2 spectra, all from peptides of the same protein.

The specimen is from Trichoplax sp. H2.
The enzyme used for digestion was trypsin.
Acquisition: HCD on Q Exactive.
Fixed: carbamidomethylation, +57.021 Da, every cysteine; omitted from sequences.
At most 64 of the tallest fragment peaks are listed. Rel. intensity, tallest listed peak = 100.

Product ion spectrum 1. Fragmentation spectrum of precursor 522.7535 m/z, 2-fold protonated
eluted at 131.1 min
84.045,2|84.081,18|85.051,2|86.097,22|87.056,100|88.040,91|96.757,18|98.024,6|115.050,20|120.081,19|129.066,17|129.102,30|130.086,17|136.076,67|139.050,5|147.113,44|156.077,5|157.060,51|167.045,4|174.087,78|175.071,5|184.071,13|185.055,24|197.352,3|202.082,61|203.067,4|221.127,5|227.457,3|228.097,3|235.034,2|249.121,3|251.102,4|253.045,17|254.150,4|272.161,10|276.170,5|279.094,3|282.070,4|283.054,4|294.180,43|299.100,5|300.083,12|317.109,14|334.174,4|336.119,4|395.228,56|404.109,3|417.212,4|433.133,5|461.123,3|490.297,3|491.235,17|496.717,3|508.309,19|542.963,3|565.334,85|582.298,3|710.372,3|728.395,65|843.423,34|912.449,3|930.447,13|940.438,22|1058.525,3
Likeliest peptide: NSDYGLTFK, firm
Fragment annotation: 84.08: K-NH3 immonium; 86.10: L/I immonium; 87.06: a1; 88.04: D immonium; 120.08: F immonium; 129.10: y1-H2O; 130.09: y1-NH3; 136.08: Y immonium; 147.11: y1; 174.09: a2; 175.07: internal-SD-CO; 184.07: b2-H2O; 185.06: b2-NH3; 202.08: b2; 203.07: internal-SD; 221.13: internal-TF-CO; 249.12: internal-TF; 251.10: internal-DY-CO; 254.15: internal-GLT-H2O; 272.16: internal-GLT; 276.17: y2-H2O; 279.09: internal-DY; 294.18: y2; 299.10: b3-H2O; 300.08: b3-NH3; 317.11: b3; 334.17: internal-YGL; 336.12: internal-DYG; 395.23: y3; 490.30: y4-H2O; 508.31: y4; 565.33: y5; 728.40: y6; 843.42: y7; 912.45: y8-H2O; 930.45: y8

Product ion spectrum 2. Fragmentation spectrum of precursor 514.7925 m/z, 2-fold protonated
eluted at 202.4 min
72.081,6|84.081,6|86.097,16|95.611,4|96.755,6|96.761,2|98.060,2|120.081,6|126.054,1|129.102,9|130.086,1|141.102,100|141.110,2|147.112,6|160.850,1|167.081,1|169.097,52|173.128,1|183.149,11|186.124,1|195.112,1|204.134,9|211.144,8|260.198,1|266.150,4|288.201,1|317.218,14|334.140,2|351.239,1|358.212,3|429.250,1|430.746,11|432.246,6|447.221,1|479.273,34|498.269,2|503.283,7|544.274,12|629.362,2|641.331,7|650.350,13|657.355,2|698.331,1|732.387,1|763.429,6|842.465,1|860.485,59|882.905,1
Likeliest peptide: APPLFADLGK, firm
Fragment annotation: 84.08: K-NH3 immonium; 86.10: L/I immonium; 120.08: F immonium; 129.10: y1-H2O; 130.09: y1-NH3; 141.10: a2; 147.11: y1; 169.10: b2; 183.15: internal-PL-CO; 186.12: y2-H2O; 195.11: internal-PP; 204.13: y2; 211.14: internal-PL; 266.15: b3; 317.22: y3; 334.14: internal-FAD; 358.21: internal-PLF; 429.25: internal-PLFA; 430.75: y8++; 432.25: y4; 447.22: internal-LFAD; 479.27: y9++; 503.28: y5; 544.27: internal-PLFAD; 641.33: internal-PPLFAD; 650.35: y6; 657.36: internal-PLFADL; 763.43: y7; 860.49: y8

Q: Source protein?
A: Voltage-dependent anion-selective channel protein 2 (TRIADDRAFT_38158, B3S657, Trichoplax adhaerens).

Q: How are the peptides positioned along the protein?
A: APPLFADLGK (2-11), NSDYGLTFK (62-70).

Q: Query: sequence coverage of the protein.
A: Coverage by residue: 19 of 281 (7%).